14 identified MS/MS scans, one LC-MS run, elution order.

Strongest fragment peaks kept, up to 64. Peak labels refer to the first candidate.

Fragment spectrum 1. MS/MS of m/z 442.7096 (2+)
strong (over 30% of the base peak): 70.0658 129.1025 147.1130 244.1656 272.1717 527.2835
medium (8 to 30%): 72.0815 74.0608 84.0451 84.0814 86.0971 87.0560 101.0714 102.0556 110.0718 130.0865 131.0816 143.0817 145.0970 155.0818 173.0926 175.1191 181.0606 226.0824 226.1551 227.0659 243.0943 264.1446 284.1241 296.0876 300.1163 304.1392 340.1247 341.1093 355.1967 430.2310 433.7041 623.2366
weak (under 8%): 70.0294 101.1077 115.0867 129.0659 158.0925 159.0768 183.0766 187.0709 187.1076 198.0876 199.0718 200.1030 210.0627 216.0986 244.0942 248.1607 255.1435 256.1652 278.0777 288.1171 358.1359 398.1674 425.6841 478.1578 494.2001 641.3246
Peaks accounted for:
147.1130  y1 +K
244.1656  y2 +P
430.2310  y4 +GE
527.2835  y5 +P
264.1446  y5²⁺
641.3246  y6 +N
244.0942  b2 +QD
358.1359  b3 +N
129.1025  y1-H2O
130.0865  y1-NH3
226.1551  y2-H2O
355.1967  y3-H2O
255.1435  y5-H2O²⁺
226.0824  b2-H2O
227.0659  b2-NH3
340.1247  b3-H2O
341.1093  b3-NH3
494.2001  b5-H2O
623.2366  b6-H2O
101.0714  a1
216.0986  a2
433.7041  p-H2O²⁺
155.0818  int(PG)
159.0768  int(GE-CO)
187.0709  int(GE)
284.1241  int(PGE)
398.1674  int(NPGE)
70.0658  imm P
84.0451  imm E-H2O
84.0814  imm K-NH3
87.0560  imm N
101.1077  imm K
102.0556  imm E
Best hit: QDNPGEPK [almost certain]

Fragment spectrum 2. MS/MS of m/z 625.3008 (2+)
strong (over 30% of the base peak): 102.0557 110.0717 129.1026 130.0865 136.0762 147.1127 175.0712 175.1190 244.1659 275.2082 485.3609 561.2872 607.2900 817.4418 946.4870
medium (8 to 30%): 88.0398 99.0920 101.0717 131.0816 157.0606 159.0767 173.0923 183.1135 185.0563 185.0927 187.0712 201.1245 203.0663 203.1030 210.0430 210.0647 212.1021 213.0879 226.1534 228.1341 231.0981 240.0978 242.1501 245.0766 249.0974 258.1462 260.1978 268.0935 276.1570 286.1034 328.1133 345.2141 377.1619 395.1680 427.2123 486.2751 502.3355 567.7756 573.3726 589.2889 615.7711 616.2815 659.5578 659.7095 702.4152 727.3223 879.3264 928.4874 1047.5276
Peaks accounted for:
147.1127  y1 +K
275.2082  y2 +K
502.3355  y5 +AGV
573.3726  y6 +A
702.4152  y7 +E
817.4418  y8 +D
946.4870  y9 +E
1047.5276  y10 +T
203.0663  b2 +DS
129.1026  y1-H2O
130.0865  y1-NH3
185.0563  b2-H2O
286.1034  b3-H2O
88.0398  a1
175.0712  a2
228.1341  int(AGV)
102.0557  imm E
Best hit: DSTEDEAAGVKK [almost certain]

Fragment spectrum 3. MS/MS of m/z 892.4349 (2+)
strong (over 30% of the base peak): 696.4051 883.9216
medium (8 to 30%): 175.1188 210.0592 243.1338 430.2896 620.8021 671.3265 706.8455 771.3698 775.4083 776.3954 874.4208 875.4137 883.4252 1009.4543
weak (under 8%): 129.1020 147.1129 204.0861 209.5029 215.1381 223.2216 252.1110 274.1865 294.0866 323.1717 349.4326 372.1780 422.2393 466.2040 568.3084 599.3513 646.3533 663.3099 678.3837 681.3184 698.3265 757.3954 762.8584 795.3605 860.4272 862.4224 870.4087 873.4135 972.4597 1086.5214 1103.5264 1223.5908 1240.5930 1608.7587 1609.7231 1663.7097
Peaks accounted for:
175.1188  y1 +R
274.1865  y2 +V
430.2896  y3 +R
646.3533  y5 +SE
775.4083  y6 +E
1103.5264  y9 +NVD
1240.5930  y10 +H
620.8021  y10²⁺
671.3265  y11²⁺ +T
706.8455  y12²⁺ +A
771.3698  y13²⁺ +E
243.1338  b2 +LE
372.1780  b3 +E
681.3184  b6 +ATH
795.3605  b7 +N
1009.4543  b9 +VD
1609.7231  b14
757.3954  y6-H2O
873.4135  y7-NH3
972.4597  y8-NH3
1086.5214  y9-NH3
1223.5908  y10-NH3
698.3265  y12-NH3²⁺
762.8584  y13-NH3²⁺
663.3099  b6-H2O
215.1381  a2
883.4252  p-H2O²⁺
883.9216  p-NH3²⁺
466.2040  int(HNVD)
Best hit: LEEATHNVDESERVR [almost certain]

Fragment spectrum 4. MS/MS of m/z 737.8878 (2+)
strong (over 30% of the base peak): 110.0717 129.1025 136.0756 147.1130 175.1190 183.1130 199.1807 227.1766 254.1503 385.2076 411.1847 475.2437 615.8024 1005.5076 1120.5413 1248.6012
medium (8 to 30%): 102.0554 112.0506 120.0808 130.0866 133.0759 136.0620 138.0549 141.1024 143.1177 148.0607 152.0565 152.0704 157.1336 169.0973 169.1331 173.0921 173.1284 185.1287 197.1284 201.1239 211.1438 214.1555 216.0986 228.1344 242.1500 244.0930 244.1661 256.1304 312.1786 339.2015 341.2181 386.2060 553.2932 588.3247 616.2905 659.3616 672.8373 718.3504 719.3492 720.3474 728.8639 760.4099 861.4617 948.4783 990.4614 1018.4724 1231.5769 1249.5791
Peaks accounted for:
175.1190  y1 +R
312.1786  y2 +H
475.2437  y3 +Y
588.3247  y4 +I
659.3616  y5 +A
760.4099  y6 +T
861.4617  y7 +T
948.4783  y8 +S
1005.5076  y9 +G
1120.5413  y10 +D
1248.6012  y11 +Q
227.1766  b2 +LI
1231.5769  y11-NH3
615.8024  y11-H2O²⁺
616.2905  y11-NH3²⁺
672.8373  y12-NH3²⁺
199.1807  a2
157.1336  int(AI-CO)
173.0921  int(TA)
185.1287  int(AI)
214.1555  int(IQ-CO)
216.0986  int(QD-CO)
242.1500  int(IQ)
244.0930  int(QD)
110.0717  imm H
136.0756  imm Y
Best hit: LIQDGSTTAIYHR [almost certain]

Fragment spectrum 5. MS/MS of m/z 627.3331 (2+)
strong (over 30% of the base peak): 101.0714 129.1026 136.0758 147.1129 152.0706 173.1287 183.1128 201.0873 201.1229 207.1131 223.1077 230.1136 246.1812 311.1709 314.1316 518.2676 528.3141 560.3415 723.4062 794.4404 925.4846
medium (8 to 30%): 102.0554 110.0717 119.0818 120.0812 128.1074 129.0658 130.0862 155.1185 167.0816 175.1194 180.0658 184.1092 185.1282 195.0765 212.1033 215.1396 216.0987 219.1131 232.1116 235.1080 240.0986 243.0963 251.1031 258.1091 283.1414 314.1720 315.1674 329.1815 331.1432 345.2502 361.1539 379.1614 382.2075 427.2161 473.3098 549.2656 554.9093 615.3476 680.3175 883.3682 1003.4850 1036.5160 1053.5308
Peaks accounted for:
147.1129  y1 +K
246.1812  y2 +V
345.2502  y3 +V
473.3098  y4 +Q
560.3415  y5 +S
723.4062  y6 +Y
794.4404  y7 +A
925.4846  y8 +M
1053.5308  y9 +Q
201.1229  b2 +VT
329.1815  b3 +Q
129.1026  y1-H2O
130.0862  y1-NH3
1036.5160  y9-NH3
518.2676  y9-H2O²⁺
183.1128  b2-H2O
311.1709  b3-H2O
173.1287  a2
207.1131  int(AY-CO)
212.1033  int(TQ-H2O)
216.0987  int(SQ)
223.1077  int(YS-CO)
230.1136  int(TQ)
235.1080  int(AY)
251.1031  int(YS)
315.1674  int(SQV)
331.1432  int(QMA)
361.1539  int(TQM)
379.1614  int(YSQ)
101.0714  imm Q
136.0758  imm Y
Best hit: VTQMAYSQVVK [almost certain]

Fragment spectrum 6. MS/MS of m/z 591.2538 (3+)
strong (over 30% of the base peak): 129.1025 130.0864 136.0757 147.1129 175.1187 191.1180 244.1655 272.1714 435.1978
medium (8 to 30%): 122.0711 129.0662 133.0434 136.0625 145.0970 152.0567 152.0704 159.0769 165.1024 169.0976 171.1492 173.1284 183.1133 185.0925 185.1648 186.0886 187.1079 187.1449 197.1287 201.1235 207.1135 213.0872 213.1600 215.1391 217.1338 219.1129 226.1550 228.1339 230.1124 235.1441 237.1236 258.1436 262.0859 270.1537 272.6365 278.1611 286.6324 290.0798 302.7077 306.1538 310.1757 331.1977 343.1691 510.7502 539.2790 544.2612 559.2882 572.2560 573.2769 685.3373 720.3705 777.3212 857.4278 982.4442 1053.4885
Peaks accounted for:
147.1129  y1 +K
244.1655  y2 +P
331.1977  y3 +S
720.3705  y6 +NQF
857.4278  y7 +H
510.7502  y8²⁺ +Y
777.3212  y12²⁺
219.1129  b2 +AF
129.1025  y1-H2O
130.0864  y1-NH3
226.1550  y2-H2O
191.1180  a2
133.0434  imm C(cam)
136.0757  imm Y
Best hit: AFC(cam)EEDYHNQFSPK [almost certain]

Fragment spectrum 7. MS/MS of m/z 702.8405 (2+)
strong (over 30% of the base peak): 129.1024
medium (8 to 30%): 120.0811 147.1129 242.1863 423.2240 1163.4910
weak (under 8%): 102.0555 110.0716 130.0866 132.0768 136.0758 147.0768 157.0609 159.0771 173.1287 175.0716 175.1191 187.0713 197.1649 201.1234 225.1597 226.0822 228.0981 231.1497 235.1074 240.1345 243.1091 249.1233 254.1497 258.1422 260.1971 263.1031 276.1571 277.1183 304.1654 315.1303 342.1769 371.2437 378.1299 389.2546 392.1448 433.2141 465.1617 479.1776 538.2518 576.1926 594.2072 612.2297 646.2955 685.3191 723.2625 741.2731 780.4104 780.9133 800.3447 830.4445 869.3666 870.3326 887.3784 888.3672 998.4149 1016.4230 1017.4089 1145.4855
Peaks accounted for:
147.1129  y1 +K
276.1571  y2 +E
423.2240  y3 +F
538.2518  y4 +D
685.3191  y5 +F
800.3447  y6 +D
887.3784  y7 +S
1016.4230  y8 +E
1163.4910  y9 +F
646.2955  y10²⁺ +K
242.1863  b2 +LK
389.2546  b3 +F
129.1024  y1-H2O
130.0866  y1-NH3
258.1422  y2-H2O
869.3666  y7-H2O
998.4149  y8-H2O
1145.4855  y9-H2O
225.1597  b2-NH3
371.2437  b3-H2O
235.1074  int(DF-CO)
249.1233  int(FE-CO)
263.1031  int(DF)
277.1183  int(FE)
378.1299  int(DFD)
392.1448  int(DFE)
465.1617  int(SDFD)
479.1776  int(FESD)
102.0555  imm E
120.0811  imm F
Best hit: LKFESDFDFEK [almost certain]

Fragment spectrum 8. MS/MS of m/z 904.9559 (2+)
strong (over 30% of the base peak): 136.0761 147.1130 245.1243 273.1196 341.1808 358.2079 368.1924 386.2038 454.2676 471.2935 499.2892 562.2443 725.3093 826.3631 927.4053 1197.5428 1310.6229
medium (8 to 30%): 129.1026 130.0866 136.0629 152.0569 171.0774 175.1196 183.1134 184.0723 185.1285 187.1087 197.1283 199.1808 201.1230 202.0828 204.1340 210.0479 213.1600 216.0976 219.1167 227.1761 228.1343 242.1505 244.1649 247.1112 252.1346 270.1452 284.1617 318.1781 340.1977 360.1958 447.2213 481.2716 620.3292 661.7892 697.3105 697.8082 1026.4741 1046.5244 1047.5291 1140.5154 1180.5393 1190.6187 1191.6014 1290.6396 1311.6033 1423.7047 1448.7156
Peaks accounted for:
147.1130  y1 +K
204.1340  y2 +G
318.1781  y3 +N
447.2213  y4 +E
562.2443  y5 +D
725.3093  y6 +Y
826.3631  y7 +T
927.4053  y8 +T
1026.4741  y9 +V
1140.5154  y10 +N
1197.5428  y11 +G
1310.6229  y12 +L
1423.7047  y13 +I
202.0828  b3 +GSG
273.1196  b4 +A
386.2038  b5 +L
499.2892  b6 +I
129.1026  y1-H2O
130.0866  y1-NH3
187.1087  y2-NH3
184.0723  b3-H2O
368.1924  b5-H2O
481.2716  b6-H2O
245.1243  a4
358.2079  a5
471.2935  a6
183.1134  int(VT-H2O)
185.1285  int(AL)
199.1808  int(LI-CO)
201.1230  int(VT)
216.0976  int(SGA)
227.1761  int(LI)
242.1505  int(GAL)
136.0761  imm Y
Best hit: GSGALILGNVTTYDENGK [almost certain]

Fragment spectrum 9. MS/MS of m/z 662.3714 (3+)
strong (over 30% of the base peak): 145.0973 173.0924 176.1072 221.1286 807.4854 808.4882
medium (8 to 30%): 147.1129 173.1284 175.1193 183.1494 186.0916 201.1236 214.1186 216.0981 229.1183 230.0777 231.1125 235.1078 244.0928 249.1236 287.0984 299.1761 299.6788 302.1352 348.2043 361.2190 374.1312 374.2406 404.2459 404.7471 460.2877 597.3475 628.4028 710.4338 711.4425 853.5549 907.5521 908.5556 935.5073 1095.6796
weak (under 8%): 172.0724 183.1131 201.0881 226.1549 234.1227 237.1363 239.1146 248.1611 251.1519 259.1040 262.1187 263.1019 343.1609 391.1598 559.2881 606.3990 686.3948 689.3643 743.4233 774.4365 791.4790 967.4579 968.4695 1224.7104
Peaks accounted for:
147.1129  y1 +K
248.1611  y2 +T
628.4028  y6
853.5549  y8 +PK
1095.6796  y10 +LE
1224.7104  y11 +E
686.3948  y12²⁺ +F
743.4233  y13²⁺ +N
173.0924  b2 +TA
302.1352  b3 +E
201.1236  y4-NH3²⁺
145.0973  a2
Best hit: TAEVVNFELEPKPIGLTK [almost certain]
Another precursor seems to contribute: FTVNLHTNTADFSGNDVPLHVSVR (4+), giving y1 175.1193, b2 249.1236, y3 361.2190, y4 460.2877, y5 597.3475, y6 710.4338, y7 807.4854

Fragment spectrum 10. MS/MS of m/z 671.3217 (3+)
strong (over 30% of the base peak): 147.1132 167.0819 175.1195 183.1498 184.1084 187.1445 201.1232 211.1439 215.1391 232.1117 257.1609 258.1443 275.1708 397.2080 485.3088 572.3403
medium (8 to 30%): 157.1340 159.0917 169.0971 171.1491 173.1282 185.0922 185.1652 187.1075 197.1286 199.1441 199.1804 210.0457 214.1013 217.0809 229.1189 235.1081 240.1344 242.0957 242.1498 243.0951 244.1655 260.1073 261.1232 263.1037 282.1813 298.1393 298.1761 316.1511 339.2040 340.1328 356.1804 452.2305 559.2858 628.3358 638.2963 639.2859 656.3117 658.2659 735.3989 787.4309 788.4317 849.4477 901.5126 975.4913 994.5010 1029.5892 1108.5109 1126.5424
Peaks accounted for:
147.1132  y1 +K
275.1708  y2 +Q
485.3088  y4 +PI
572.3403  y5 +S
735.3989  y6 +Y
849.4477  y7 +N
1108.5109  y10 +DGS
260.1073  b2 +QM
656.3117  b6
257.1609  y2-H2O
258.1443  y2-NH3
975.4913  y9-H2O
242.0957  b2-H2O
340.1328  b3-NH3
452.2305  b4-H2O
638.2963  b6-H2O
639.2859  b6-NH3
232.1117  a2
282.1813  int(PLA)
298.1761  int(SPI)
339.2040  int(PIQ)
397.2080  int(PLAD)
Best hit: QMPLADFTDGSNYSPIQK [almost certain]

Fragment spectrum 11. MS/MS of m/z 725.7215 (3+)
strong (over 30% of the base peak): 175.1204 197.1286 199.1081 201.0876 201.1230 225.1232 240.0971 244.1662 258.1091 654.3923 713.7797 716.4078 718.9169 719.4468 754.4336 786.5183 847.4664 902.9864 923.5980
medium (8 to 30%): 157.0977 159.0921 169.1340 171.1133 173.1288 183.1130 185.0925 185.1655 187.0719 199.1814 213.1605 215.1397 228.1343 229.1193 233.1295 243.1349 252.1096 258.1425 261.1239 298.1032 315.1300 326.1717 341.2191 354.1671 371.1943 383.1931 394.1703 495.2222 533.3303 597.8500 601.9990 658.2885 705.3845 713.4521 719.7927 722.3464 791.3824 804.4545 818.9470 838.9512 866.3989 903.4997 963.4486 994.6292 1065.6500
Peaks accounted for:
786.5183  y7
1065.6500  y10 +AAH
533.3303  y10²⁺
597.8500  y11²⁺ +E
654.3923  y12²⁺ +L
718.9169  y13²⁺ +E
754.4336  y14²⁺ +A
818.9470  y15²⁺ +E
847.4664  y16²⁺ +G
225.1232  b2 +(pyro)-QI
354.1671  b3 +E
838.9512  y16-NH3²⁺
902.9864  y17-NH3²⁺
963.4486  b9-H2O
197.1286  a2
326.1717  a3
240.0971  int(GEA-H2O)
258.1091  int(GEA)
315.1300  int(EQG)
371.1943  int(IEQ)
Best hit: (pyro)-QIEQGEAELEAAHTVARIVK [almost certain]

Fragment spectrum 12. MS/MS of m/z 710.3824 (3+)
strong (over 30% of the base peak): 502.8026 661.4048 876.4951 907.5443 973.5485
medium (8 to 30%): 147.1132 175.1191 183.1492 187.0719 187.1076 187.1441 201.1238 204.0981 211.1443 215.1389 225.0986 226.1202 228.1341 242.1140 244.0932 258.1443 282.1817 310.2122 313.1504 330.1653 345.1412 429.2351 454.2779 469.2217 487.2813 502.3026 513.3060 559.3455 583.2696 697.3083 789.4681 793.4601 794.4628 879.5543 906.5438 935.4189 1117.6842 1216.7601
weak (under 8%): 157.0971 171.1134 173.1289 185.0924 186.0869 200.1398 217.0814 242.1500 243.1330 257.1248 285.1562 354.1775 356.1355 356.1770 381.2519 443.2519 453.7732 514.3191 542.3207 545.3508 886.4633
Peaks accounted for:
175.1191  y1 +R
661.4048  y5
789.4681  y7 +GA
876.4951  y8 +S
973.5485  y9 +P
487.2813  y9²⁺
187.1076  b2 +VS
429.2351  b4 +LE
542.3207  b5 +I
282.1817  b3-H2O
226.1202  int(GAP)
242.1140  int(PSG)
313.1504  int(APSG)
330.1653  int(SLE)
345.1412  int(QTD)
443.2519  int(SLEI)
Best hit: VSLEIQTDQAAPSGAPLYLR [highly likely]

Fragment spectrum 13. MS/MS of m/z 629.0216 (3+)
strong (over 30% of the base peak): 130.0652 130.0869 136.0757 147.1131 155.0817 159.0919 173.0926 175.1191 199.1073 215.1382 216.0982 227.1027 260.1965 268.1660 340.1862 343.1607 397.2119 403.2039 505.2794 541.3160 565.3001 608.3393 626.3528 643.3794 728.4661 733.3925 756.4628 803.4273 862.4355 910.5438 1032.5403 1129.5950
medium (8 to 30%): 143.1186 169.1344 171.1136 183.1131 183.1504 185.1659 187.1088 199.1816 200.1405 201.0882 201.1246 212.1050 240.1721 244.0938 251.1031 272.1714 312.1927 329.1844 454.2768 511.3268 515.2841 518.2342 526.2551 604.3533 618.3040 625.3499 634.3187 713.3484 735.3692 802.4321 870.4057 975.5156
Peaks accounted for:
147.1131  y1 +K
260.1965  y2 +I
505.2794  y4 +NM
604.3533  y5 +V
733.3925  y6 +E
862.4355  y7 +E
975.5156  y8 +I
1032.5403  y9 +G
1129.5950  y10 +P
565.3001  y10²⁺
643.3794  b6
756.4628  b7 +I
910.5438  b9 +PG
130.0869  y1-NH3
312.1927  b3-NH3
511.3268  b5-H2O
626.3528  b6-NH3
728.4661  a7
268.1660  int(IPG)
329.1844  int(TNI)
343.1607  int(EVN)
397.2119  int(PGIE)
526.2551  int(PGIEE)
Best hit: KLSVTNIPGIEEVNMIK [almost certain]

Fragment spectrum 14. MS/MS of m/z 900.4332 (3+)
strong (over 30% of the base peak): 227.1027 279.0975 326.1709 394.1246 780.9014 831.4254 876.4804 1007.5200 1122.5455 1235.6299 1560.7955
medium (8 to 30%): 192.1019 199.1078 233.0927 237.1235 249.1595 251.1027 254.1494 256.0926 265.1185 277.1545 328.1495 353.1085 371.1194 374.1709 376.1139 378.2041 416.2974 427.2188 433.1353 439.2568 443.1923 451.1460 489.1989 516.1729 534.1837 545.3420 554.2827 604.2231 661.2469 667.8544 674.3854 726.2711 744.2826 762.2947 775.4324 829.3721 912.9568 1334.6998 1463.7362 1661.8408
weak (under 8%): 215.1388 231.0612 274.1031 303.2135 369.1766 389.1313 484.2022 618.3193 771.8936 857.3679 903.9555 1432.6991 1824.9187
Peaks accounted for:
303.2135  y2 +RK
416.2974  y3 +L
545.3420  y4 +E
674.3854  y5 +E
775.4324  y6 +T
876.4804  y7 +T
1007.5200  y8 +M
1122.5455  y9 +D
1235.6299  y10 +L
618.3193  y10²⁺
1334.6998  y11 +V
667.8544  y11²⁺
1463.7362  y12 +E
1560.7955  y13 +P
780.9014  y13²⁺
1661.8408  y14 +T
831.4254  y14²⁺
1824.9187  y15 +Y
912.9568  y15²⁺
374.1709  b3 +(pyro)-QVY
489.1989  b4 +D
604.2231  b5 +D
661.2469  b6 +G
762.2947  b7 +T
771.8936  y13-H2O²⁺
903.9555  y15-H2O²⁺
744.2826  b7-H2O
857.3679  b8-H2O
199.1078  int(TP)
215.1388  int(TL)
227.1027  int(PE)
231.0612  int(DD)
237.1235  int(YT-CO)
249.1595  int(LY-CO)
251.1027  int(YD-CO)
256.0926  int(DGT-H2O)
265.1185  int(YT)
274.1031  int(DGT)
277.1545  int(LY)
279.0975  int(YD)
326.1709  int(PEV)
328.1495  int(TPE)
378.2041  int(TLY)
389.1313  int(DDGT)
394.1246  int(YDD)
427.2188  int(TPEV)
439.2568  int(PEVL)
451.1460  int(YDDG)
554.2827  int(PEVLD)
Best hit: (pyro)-QVYDDGTLYTPEVLDMTTEELRK [almost certain]

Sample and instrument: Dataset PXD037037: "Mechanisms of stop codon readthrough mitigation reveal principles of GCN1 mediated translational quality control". Species in the dataset: Caenorhabditis elegans and Homo sapiens. Digested with trypsin. Instrument: Q Exactive HF (fragmentation by HCD).